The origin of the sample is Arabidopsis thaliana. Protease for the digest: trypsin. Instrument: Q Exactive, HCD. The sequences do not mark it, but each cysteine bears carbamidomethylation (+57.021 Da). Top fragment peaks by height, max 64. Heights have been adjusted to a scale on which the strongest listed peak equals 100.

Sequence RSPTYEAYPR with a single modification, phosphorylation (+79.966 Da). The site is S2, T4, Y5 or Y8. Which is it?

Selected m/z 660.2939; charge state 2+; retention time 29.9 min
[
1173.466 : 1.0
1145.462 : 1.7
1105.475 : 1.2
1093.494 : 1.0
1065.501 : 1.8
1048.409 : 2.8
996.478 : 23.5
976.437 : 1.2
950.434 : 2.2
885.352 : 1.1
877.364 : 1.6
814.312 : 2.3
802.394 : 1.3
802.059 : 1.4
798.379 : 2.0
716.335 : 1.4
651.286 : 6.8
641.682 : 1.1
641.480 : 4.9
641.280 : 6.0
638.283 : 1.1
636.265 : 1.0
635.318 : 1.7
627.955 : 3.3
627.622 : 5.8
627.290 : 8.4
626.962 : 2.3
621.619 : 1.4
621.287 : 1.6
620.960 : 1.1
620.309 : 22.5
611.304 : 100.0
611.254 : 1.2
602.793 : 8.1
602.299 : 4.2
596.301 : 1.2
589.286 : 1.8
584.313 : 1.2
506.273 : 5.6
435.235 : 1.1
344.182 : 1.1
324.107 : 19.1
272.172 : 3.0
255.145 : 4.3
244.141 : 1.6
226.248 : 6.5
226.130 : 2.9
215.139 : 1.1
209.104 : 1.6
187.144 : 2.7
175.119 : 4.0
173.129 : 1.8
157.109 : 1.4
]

The modification sits at S2, so the peptide is RS(ph)PTYEAYPR. The assignment to S2 agrees with b2+ at 324.107 and y8+ at 996.478, while the assignment to T4 does not. The ion evidence from b2+ at 324.107, y6+ at 798.379 and y8+ at 996.478 matches a modified S2 and not a modification on Y5. Localization to S2 is in line with b2+ at 324.107, y4+ at 506.273 and y8+ at 996.478; localization to Y8 is not.

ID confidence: confident
Assigned peaks:
mz,ion
175.119,y1+
272.172,y2+
435.235,y3+
506.273,y4+
635.318,y5+
798.379,y6+
996.478,y8+
324.107,b2+
814.312,b6+
885.352,b7+
1048.409,b8+
1145.462,b9+
157.109,y1-H2O+
255.145,y2-NH3+
1065.501,y9-H3PO4+
226.130,b2-H3PO4+
716.335,b6-H3PO4+
950.434,b8-H3PO4+
611.304,precursor-H3PO4++
651.286,precursor-H2O++